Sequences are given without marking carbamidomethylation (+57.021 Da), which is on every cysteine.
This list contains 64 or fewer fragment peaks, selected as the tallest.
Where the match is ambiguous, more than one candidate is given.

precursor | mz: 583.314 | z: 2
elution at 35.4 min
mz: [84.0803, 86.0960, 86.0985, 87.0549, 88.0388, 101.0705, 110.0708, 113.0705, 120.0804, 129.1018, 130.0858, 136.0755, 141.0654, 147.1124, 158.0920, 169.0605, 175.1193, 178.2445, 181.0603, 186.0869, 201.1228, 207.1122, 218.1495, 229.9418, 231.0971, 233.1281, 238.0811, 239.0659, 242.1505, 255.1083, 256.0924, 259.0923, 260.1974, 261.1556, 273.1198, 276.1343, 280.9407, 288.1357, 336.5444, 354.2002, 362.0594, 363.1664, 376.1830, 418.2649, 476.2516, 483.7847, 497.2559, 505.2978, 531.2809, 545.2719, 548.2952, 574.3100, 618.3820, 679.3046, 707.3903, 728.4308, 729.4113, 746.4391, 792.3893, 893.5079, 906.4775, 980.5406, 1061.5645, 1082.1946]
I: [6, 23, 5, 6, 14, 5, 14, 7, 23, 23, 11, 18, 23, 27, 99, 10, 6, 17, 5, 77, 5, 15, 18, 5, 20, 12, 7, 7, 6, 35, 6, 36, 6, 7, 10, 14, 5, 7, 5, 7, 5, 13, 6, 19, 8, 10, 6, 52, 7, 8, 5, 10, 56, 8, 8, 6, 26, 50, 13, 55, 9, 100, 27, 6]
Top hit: NASFQISSIAK (prob. 0.99)
Elemental formula: C51H84N14O17 | Calculated monoisotopic mass: 1164.6139 Da | Matched intensity: 69% | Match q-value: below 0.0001 | Source protein: DNA topoisomerase 1 (topA, A0A2D3L6X6) | Position in protein: 250-260 | Stretches of unproven order: N1-A2, S8-I9
Fragment assignments: 84.0803 K-NH3 immonium | 86.0960 L/I immonium | 87.0549 a1 | 101.0705 Q immonium | 120.0804 F immonium | 129.1018 y1-H2O | 130.0858 y1-NH3 | 147.1124 y1 | 158.0920 a2 | 169.0605 b2-NH3 | 186.0869 b2 | 201.1228 y2-NH3 | 218.1495 y2 | 242.1505 int(QI) | 255.1083 b3-H2O | 256.0924 b3-NH3 | 273.1198 b3 | 276.1343 int(FQ) | 363.1664 int(SFQ) | 418.2649 y4 | 476.2516 int(SFQI) | 505.2978 y5 | 574.3100 precursor-H2O++ | 618.3820 y6 | 728.4308 y7-H2O | 729.4113 y7-NH3 | 746.4391 y7 | 893.5079 y8 | 980.5406 y9

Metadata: Sample: Prevotella intermedia ATCC 25611 = DSM 20706. Experimental condition: strain: ATCC 25611. Cleavage enzyme: trypsin. Instrument of acquisition: Orbitrap Fusion Lumos.